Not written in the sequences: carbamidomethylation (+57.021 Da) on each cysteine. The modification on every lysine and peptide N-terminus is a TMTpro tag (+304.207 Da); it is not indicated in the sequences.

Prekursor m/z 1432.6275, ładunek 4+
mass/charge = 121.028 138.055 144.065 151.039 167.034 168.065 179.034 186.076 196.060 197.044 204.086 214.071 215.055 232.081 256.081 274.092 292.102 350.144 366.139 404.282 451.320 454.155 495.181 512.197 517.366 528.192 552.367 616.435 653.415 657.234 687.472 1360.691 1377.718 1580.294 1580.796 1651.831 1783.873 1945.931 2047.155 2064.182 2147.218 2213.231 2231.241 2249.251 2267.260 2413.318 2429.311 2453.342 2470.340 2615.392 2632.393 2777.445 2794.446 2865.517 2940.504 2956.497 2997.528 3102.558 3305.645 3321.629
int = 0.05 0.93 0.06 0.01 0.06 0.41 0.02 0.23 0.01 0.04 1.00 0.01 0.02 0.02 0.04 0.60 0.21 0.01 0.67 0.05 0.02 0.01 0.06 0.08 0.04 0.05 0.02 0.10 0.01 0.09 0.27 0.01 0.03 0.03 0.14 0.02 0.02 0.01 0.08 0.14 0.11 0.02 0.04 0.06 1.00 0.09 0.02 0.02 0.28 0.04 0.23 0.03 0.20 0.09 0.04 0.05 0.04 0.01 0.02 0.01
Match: VLVAPPSEEAN[+3663.2856]TTK (prob. 90%)
Chemical formula: C219[13C]14H382N28[15N]4O130; Precursor error: +3.4 ppm; Intensity explained: 85%; Bond coverage: 7 of 13; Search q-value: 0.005; Observed mass: 5726.481 Da; Stretches of unproven order: P5-N11
Labelled peaks: 138.06: HexNAc fragment oxonium, 144.07: HexNAc fragment oxonium, 168.07: HexNAc-2H2O oxonium, 186.08: HexNAc-H2O oxonium, 204.09: HexNAc oxonium, 274.09: NeuAc-H2O oxonium, 292.10: NeuAc oxonium, 366.14: HexHexNAc oxonium, 404.28: b1, 451.32: y1, 512.20: HexHexNAcFuc oxonium, 517.37: b2, 528.19: Hex2HexNAc oxonium, 552.37: y2, 616.44: b3, 653.42: y3, 657.23: HexHexNAcNeuAc oxonium, 687.47: b4, 1360.69: y10-17, 1377.72: y10, 2064.18: Y0, 2267.26: Y1, 2413.32: Y1+Fuc, 2470.34: Y2, 2632.39: Y3, 2794.45: Y4, 2956.50: Y5

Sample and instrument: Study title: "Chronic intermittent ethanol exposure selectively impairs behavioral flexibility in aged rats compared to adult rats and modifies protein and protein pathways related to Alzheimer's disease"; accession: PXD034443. Sampled organism(s): Rattus norvegicus. Recorded for this sample: material: hippocampus; time: young adult (8 weeks old at start); tmt mix: ethanol gavage and water gavage rats; fraction: 20. Peptides were produced with trypsin as the protease. Acquisition instrument: Q Exactive HF.